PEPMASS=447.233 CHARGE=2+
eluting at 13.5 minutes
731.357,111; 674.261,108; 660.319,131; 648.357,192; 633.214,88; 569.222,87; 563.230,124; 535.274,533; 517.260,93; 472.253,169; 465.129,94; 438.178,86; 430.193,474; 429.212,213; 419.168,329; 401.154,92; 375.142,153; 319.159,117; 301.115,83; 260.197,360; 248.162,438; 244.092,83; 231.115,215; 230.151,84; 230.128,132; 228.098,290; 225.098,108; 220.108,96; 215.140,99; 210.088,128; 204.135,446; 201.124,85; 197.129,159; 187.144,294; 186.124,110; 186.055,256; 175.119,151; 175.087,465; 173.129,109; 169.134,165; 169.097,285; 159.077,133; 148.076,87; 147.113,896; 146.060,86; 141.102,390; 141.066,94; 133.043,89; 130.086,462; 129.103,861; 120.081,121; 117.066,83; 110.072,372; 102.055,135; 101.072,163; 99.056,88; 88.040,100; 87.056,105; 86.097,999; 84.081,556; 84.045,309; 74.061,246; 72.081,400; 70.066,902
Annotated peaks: {"147.113": "y1+ +K", "248.162": "y2+ +T", "535.274": "y5+ +GTE", "648.357": "y6+ +I", "517.260": "b6+", "129.103": "y1-H2O+", "130.086": "y1-NH3+", "230.151": "y2-H2O+", "231.115": "y4-NH3++", "228.098": "b3-H2O+", "117.066": "a2+", "74.061": "imm T", "84.045": "imm E-H2O", "84.081": "imm K-NH3", "86.097": "imm L/I", "102.055": "imm E"}
Candidate sequences: {"GSTIGTETK": "firm, 98%"}
Mods: none
Calculated monoisotopic mass: 892.4502 Da
Intensity explained: 41%
Bond coverage: 5 of 8
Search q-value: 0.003
Protein match: Activin_recp domain-containing protein (CELE_Y106G6D.6, Q9XX58)
Order not fixed by the main ion series: G1-T3, G5-T6

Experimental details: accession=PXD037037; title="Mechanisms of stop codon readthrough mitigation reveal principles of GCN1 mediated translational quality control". Organisms in this study: Caenorhabditis elegans and Homo sapiens. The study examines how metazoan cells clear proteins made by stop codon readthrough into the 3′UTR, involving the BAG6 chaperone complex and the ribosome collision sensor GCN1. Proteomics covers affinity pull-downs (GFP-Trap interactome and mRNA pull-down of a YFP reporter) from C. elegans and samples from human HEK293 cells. Proteins were digested with trypsin. Instrument: Q Exactive HF (fragmentation by HCD).